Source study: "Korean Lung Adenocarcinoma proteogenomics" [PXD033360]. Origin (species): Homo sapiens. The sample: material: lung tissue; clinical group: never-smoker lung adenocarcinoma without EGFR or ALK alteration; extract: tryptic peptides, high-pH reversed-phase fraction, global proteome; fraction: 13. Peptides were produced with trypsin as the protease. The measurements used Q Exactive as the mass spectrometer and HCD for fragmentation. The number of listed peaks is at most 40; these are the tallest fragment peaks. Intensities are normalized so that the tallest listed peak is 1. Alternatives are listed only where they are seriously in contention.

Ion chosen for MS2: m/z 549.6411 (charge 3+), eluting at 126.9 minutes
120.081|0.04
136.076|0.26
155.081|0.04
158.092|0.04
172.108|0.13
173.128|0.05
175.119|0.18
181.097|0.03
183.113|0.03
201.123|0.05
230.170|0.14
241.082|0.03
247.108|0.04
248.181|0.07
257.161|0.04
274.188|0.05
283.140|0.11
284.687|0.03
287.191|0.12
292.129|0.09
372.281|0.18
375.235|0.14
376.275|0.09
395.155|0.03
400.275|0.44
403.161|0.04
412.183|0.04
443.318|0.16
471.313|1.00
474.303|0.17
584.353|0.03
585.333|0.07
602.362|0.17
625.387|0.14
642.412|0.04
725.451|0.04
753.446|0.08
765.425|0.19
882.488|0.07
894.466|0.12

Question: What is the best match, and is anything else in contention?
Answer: [TMT6plex]-GLAPGQEYQVTVR - firm, 99%

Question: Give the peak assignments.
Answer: [(136.076, "imm. Y"), (155.081, "internal PG"), (158.092, "y1-NH3"), (173.128, "internal VT-CO"), (175.119, "y1"), (183.113, "internal VT-H2O"), (201.123, "internal VT"), (230.170, "tag ion"), (257.161, "y2-NH3"), (274.188, "y2"), (283.140, "internal PGQ"), (287.191, "b1"), (292.129, "internal YQ"), (372.281, "a2"), (375.235, "y3"), (400.275, "b2"), (412.183, "internal PGQE"), (443.318, "a3"), (471.313, "b3"), (474.303, "y4"), (584.353, "y5-H2O"), (585.333, "y5-NH3"), (602.362, "y5"), (625.387, "b5"), (725.451, "a6"), (753.446, "b6"), (765.425, "y6"), (882.488, "b7"), (894.466, "y7")]